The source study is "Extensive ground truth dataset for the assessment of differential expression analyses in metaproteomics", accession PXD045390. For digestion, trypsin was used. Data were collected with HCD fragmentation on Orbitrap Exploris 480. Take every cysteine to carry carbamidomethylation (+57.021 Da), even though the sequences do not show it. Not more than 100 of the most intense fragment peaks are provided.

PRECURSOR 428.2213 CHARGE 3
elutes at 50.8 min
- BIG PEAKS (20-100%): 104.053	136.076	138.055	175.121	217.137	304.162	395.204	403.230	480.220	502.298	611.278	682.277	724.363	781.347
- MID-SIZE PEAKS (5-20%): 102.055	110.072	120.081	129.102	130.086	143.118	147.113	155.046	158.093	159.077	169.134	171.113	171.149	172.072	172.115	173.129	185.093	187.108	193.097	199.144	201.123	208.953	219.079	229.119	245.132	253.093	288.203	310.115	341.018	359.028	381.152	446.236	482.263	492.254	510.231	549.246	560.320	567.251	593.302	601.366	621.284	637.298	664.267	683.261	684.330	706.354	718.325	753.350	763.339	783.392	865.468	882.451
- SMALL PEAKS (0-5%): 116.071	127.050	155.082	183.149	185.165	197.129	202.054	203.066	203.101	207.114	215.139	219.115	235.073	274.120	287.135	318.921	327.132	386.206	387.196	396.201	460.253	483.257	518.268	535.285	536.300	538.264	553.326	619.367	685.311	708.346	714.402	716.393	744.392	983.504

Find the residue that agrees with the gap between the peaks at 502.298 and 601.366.
The two peaks differ by 99.068; this matches valine (V), residue mass 99.068.

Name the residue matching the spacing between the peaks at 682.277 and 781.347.
The residue mass of valine (V) is 99.068, which matches the gap of 99.070.

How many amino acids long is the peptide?
12 amino acid residues.

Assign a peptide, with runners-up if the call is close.
DHGAVSDVVVER 90%

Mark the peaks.
403.230 [y3]; 502.298 [y4]; 682.277 [b7]; 175.121 [y1]; 781.347 [b8]; 304.162 [y2]; 480.220 [b5]; 381.152 [b4]; 253.093 [b2]; 110.072 [immonium H]; 601.366 [y5]; 664.267 [b7-H2O]; 567.251 [b6]; 102.055 [immonium E]; 310.115 [b3]; 549.246 [b6-H2O]; 763.339 [b8-H2O]; 753.350 [a8]; 158.093 [y1-NH3]; 287.135 [y2-NH3]; 127.050 [b2 2+]; 716.393 [y6]; 386.206 [y3-NH3]

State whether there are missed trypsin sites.
None were missed.